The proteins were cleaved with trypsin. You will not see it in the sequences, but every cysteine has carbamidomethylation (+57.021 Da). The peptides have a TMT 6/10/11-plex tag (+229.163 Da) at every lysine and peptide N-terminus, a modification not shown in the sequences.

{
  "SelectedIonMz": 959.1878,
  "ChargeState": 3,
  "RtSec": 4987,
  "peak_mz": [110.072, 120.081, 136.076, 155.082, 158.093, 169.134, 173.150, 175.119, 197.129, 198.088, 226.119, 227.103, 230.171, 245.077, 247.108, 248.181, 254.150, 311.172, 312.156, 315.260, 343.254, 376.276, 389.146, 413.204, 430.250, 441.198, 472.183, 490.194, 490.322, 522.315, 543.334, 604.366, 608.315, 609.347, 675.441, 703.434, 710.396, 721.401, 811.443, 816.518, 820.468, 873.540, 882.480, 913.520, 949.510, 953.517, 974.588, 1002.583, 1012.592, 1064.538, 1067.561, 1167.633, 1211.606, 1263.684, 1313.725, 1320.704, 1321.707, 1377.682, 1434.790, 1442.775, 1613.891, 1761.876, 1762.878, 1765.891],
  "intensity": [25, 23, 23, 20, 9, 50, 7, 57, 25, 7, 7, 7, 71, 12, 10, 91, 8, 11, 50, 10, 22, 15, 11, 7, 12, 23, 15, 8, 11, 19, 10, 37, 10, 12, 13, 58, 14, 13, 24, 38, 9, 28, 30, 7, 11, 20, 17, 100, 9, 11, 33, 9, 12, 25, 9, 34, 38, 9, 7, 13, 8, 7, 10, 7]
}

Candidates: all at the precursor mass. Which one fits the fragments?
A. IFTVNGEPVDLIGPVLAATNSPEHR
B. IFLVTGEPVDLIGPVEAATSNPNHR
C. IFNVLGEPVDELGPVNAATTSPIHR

(C)

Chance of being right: 0.99
What each peak is: 110.072 -> imm(H), 120.081 -> imm(F), 155.082 -> int. GP, 158.093 -> y1-17, 169.134 -> int. PV-28, 175.119 -> y1, 197.129 -> int. PV, 227.103 -> int. EP, 230.171 -> intact tag, 245.077 -> int. DE, 254.150 -> int. GPV, 311.172 -> int. PVN, 312.156 -> int. PVD, 315.260 -> a1, 343.254 -> b1, 441.198 -> int. EPVD, 490.322 -> b2, 522.315 -> y4, 604.366 -> b3, 609.347 -> y5, 675.441 -> a4, 703.434 -> b4, 710.396 -> y6, 811.443 -> y7, 816.518 -> b5, 873.540 -> b6, 882.480 -> y8, 953.517 -> y9, 974.588 -> a7, 1002.583 -> b7, 1067.561 -> y10, 1263.684 -> y12, 1313.725 -> b10, 1320.704 -> y13, 1321.707 -> y13 13C, 1442.775 -> b11